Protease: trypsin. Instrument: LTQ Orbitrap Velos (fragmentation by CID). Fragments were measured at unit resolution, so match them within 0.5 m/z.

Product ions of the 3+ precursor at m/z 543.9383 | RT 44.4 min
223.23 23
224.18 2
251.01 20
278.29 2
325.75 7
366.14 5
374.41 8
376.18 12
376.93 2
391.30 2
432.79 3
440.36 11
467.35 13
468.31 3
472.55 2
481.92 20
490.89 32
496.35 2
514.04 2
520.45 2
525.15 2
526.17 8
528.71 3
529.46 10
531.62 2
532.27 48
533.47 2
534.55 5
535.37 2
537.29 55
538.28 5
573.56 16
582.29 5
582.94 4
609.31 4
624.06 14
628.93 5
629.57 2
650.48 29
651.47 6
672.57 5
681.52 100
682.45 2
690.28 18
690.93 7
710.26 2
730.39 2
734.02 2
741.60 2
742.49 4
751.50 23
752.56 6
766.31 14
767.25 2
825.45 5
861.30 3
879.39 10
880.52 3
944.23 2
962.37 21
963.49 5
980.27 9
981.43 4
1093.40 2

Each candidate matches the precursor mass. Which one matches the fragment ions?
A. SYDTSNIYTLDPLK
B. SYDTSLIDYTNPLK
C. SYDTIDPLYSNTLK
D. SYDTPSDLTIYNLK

D

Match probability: 99%
Peak labels:
* 223.23 = a2
* 251.01 = b2
* 325.75 = y5++
* 366.14 = b3
* 374.41 = y3
* 376.18 = y6++
* 432.79 = y7++
* 440.36 = b8++
* 467.35 = b4
* 468.31 = b4 13C
* 481.92 = b9-H2O++ or y8-NH3++
* 537.29 = y4
* 538.28 = y4 13C
* 573.56 = y10-H2O++
* 582.29 = y10++
* 624.06 = y11-H2O++
* 628.93 = b11++
* 650.48 = y5
* 681.52 = y12-H2O++
* 690.28 = y12++
* 742.49 = b13++
* 751.50 = y6
* 752.56 = y6 13C
* 766.31 = b7
* 767.25 = b7 13C
* 879.39 = b8
* 880.52 = b8 13C
* 980.27 = b9
* 981.43 = b9 13C
* 1093.40 = b10